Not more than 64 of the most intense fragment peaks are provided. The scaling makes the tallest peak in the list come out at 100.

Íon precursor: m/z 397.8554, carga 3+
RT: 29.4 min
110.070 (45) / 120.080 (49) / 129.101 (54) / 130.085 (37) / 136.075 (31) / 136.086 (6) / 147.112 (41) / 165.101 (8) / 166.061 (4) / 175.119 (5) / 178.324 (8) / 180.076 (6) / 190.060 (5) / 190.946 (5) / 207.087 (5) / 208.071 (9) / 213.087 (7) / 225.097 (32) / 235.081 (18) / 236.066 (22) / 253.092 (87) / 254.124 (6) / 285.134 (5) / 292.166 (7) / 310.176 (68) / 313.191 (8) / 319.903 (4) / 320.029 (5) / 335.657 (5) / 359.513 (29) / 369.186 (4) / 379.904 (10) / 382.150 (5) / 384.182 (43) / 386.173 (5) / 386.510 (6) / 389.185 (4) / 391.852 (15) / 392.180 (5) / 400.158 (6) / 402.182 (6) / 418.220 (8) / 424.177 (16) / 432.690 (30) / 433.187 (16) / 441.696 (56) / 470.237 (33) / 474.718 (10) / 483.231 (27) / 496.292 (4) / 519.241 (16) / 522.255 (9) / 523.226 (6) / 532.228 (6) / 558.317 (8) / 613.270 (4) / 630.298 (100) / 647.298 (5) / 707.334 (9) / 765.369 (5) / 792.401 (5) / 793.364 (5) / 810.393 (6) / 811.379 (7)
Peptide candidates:
- DHFNRPDYK [0.99]
Mods: none; Elemental formula: C53H74N16O16; Precursor mass error: -2.1 ppm; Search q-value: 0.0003; Protein: BY PROTMAP: gi|472588457|gb|EMS25929.1| CRAL/TRIO domain-containing protein [Rhodosporidium toruloides NP11] gi|647396249|emb|CDR38273.1| RHTO0S03e07294g1_1 [Rhodosporidium toruloides] (FGENESH: predicted gene_1.565, A0A0K3C4X5); Taxon: Rhodotorula toruloides; Peptide ends: one end was not made by the enzyme; Order not shown by the fragments: N4-R5
Matched peaks: b2 253.09; y2 310.18; b7²⁺ 441.70; y1-H2O 129.10; imm. F 120.08; imm. H 110.07; b6²⁺ 384.18; y1 147.11; y1-NH3 130.09; y7²⁺ 470.24; a2 225.10; imm. Y 136.08; b7-H2O²⁺ 432.69; y8³⁺ 359.51; int NRPD 483.23; b2-H2O 235.08; b7-NH3²⁺ 433.19; parent-H2O³⁺ 391.85; y4 522.26; int FNR 418.22; int PD 213.09; y2-H2O 292.17; b8²⁺ 523.23; b3 400.16; parent-NH3³⁺ 392.18; b3-H2O 382.15; int HF 285.13; y6 792.40; b5²⁺ 335.66; int RPD 369.19

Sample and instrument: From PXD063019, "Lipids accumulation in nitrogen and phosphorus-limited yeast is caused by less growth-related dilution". Species in the dataset: Yarrowia lipolytica and Rhodotorula toruloides. Sample details: strain: IFO0880; material: cells; method: label-free data-dependent acquisition, Orbitrap Fusion Lumos. Proteins were subjected to digestion with trypsin. The method of fragmentation was HCD.